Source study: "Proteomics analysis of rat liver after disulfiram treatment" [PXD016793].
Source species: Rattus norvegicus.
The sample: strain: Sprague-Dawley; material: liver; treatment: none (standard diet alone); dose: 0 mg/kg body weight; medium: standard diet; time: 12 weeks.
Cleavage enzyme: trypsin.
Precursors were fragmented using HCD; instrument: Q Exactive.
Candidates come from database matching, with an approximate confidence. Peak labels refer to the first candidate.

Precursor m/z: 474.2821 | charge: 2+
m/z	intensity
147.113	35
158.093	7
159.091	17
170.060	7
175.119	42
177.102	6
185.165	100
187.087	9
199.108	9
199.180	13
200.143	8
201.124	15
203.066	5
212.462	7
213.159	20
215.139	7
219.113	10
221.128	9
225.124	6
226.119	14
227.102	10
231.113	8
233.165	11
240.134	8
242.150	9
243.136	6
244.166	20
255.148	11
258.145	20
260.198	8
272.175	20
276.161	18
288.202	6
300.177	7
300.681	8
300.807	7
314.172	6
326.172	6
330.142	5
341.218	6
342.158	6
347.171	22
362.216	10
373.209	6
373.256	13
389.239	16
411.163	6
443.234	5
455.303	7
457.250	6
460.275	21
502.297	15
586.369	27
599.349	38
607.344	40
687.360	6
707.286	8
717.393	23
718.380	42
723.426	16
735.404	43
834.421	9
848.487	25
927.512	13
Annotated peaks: y1 (147.113) | y3 (389.239) | y4 (460.275) | y5 (607.344) | y6 (735.404) | y7 (848.487) | b2 (213.159) | b3 (341.218) | y2-18 (258.145) | y6-18 (717.393) | y6-17 (718.380) | a2 (185.165) | int(LE-28) (215.139) | int(FA) (219.113) | int(LE-18) (225.124) | int(LQ) (242.150) | int(LE) (243.136) | int(ALE) (314.172) | int(QFA) (347.171)
Best match: VLQFALEK, secure
Chemical formula: C45H74N10O12; Theoretical neutral mass: 946.5488 Da; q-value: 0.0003; Order not shown by the fragments: L6-E7